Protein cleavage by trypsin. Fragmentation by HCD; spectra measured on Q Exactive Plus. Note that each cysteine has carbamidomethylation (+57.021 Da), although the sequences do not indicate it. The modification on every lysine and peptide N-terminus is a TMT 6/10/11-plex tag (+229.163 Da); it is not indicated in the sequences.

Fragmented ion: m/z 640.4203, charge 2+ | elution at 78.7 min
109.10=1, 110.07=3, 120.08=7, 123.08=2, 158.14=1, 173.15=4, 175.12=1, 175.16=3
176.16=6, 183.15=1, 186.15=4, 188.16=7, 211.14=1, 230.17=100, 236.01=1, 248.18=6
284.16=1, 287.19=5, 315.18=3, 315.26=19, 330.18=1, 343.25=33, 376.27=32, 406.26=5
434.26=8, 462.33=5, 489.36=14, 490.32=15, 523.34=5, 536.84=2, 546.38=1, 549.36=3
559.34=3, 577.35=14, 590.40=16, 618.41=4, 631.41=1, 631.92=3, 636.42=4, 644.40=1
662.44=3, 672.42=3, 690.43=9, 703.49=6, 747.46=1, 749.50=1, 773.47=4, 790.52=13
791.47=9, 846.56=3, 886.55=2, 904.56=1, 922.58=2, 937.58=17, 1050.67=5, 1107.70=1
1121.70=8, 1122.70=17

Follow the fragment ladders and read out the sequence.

The neutral mass calculated from the precursor m/z 640.4203 and charge 2+ is 1278.826 Da.

The y series is read from the C-terminus and starts from water plus a proton (19.018):
y1 376.27: +357.25 = K(+229.16)
y2 489.36: +113.09 = L/I
y3 590.40: +101.04 = T
y4 703.49: +113.09 = L/I
y5 790.52: +87.03 = S
y6 937.58: +147.06 = F
Last y ion to MH+: 342.25 = L/I with the terminal +229.16

b series | from N-terminus | start H+ (1.007):
b1 343.25: +342.24 = L/I with the terminal +229.16
b2 490.32: +147.07 = F
b3 577.35: +87.03 = S
b4 690.43: +113.08 = L/I
b6 904.56: +214.13 = tentatively L/I + T, order unknown
Taking water and the last b ion from MH+ leaves 357.26 = K(+229.16)

It matches LFSLTLK, which is 1278.832 Da by calculation. The steps do not tell L from I, so the letters chosen there are not shown by the ladders.

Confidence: 99%
Assigned peaks: 376.27 [y1], 489.36 [y2], 590.40 [y3], 703.49 [y4], 790.52 [y5], 937.58 [y6], 343.25 [b1], 490.32 [b2], 577.35 [b3], 690.43 [b4], 904.56 [b6], 559.34 [b3-H2O], 672.42 [b4-H2O], 773.47 [b5-H2O], 886.55 [b6-H2O], 315.26 [a1], 462.33 [a2], 549.36 [a3], 662.44 [a4], 631.41 [p-H2O^2+], 120.08 [imm. F], 230.17 [intact tag]